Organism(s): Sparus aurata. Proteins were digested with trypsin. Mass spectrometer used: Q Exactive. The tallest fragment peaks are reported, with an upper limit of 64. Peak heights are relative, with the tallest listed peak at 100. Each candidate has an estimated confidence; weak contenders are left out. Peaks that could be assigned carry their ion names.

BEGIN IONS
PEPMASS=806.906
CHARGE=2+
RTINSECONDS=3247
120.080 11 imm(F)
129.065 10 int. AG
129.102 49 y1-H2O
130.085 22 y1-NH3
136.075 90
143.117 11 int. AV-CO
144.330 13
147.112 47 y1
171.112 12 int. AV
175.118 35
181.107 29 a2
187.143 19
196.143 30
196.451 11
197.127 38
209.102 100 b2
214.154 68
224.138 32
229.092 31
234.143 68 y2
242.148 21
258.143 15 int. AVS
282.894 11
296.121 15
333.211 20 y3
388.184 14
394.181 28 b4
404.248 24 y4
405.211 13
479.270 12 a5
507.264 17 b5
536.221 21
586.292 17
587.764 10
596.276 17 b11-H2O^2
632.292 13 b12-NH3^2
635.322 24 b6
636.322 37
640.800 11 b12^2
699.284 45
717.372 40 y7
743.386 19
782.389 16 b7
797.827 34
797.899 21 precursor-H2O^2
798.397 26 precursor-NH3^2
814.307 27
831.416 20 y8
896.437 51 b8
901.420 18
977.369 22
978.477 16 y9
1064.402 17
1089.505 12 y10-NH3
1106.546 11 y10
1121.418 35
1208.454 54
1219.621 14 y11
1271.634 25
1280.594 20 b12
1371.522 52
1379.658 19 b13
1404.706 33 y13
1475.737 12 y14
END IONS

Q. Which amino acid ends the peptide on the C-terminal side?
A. Lysine (K).

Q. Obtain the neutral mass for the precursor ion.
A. Result 1611.797 Da; calc: (m/z − 1.00728) × 2.

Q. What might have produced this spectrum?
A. HAGQLQFNPSEAVSK
Assignment confidence: 0.99
Likely also present: QLYSGSYDYSNC(cam)R [z=2] - y1 175.118, b2 242.148, b3 405.211, y4 536.221, y5 699.284, y6 814.307, y7 977.369, y8 1064.402, y9 1121.418, y10 1208.454, y11 1371.522